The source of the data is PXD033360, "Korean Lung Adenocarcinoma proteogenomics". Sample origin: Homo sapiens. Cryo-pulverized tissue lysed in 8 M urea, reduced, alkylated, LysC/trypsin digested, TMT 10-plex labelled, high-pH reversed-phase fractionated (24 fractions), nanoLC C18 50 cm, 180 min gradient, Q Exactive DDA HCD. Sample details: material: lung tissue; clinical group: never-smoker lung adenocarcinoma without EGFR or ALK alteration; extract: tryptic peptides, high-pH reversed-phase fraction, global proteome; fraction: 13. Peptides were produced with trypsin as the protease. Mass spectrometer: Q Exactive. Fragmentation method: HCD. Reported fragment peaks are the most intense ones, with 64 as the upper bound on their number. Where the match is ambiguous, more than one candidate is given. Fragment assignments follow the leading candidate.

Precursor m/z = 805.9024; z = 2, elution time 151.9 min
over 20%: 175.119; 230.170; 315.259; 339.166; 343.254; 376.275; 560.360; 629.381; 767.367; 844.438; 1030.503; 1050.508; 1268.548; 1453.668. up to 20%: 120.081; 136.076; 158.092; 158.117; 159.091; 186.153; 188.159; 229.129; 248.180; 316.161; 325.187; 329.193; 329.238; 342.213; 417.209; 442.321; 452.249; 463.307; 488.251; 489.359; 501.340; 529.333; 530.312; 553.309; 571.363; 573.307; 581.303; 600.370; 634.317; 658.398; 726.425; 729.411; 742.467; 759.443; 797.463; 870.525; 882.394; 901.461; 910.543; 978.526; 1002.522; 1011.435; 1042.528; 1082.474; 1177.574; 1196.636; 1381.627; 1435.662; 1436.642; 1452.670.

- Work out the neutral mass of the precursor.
  1609.790 Da; that is (m/z − 1.00728) times 2.

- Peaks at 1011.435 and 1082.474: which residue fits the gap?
  The residue matching the gap of 71.039 is alanine (A), residue mass 71.037.

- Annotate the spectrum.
  175.119 -> y1, 581.303 -> y5, 767.367 -> y7, 882.394 -> y8, 1011.435 -> y9, 1082.474 -> y10, 1268.548 -> y11, 343.254 -> b1, 529.333 -> b2, 600.370 -> b3, 729.411 -> b4, 844.438 -> b5, 901.461 -> b6, 1030.503 -> b7, 1177.574 -> b8, 158.092 -> y1-NH3, 229.129 -> y2-NH3, 316.161 -> y3-NH3, 417.209 -> y4-NH3, 315.259 -> a1, 501.340 -> a2, 120.081 -> imm F, 159.091 -> imm W, 230.170 -> cleaved tag

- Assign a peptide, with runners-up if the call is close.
  - (tmt)-LWAEDGEFTSAR | 0.99